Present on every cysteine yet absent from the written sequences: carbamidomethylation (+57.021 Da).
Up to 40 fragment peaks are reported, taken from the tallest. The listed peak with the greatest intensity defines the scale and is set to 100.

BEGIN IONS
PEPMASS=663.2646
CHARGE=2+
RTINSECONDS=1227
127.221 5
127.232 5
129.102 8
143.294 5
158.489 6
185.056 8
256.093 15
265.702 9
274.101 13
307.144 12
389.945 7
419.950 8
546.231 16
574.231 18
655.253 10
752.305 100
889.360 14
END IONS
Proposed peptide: DSAYHPSCTCK
Estimated confidence: secure
Modified residues: only the fixed ones
Mass error: -2.2 ppm
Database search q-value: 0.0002
From protein: Choline dehydrogenase, mitochondrial (CHDH, Q8NE62)
Position in protein: 507-517
Protein's organism: Homo sapiens
Neutral mass: 1324.515 Da
Peptide ends: one end was not made by the enzyme
Identified fragments:
y6 752.305
b5 574.231
a5 546.231
b3-H2O 256.093
y7 889.360
b3 274.101
y2 307.144
y5 655.253
b2-H2O 185.056
y1-H2O 129.102

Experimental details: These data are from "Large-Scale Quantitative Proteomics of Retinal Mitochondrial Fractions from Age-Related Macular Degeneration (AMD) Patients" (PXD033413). This one is from Homo sapiens. Digestion of the proteins employed trypsin. The spectra were recorded on Orbitrap Fusion Lumos.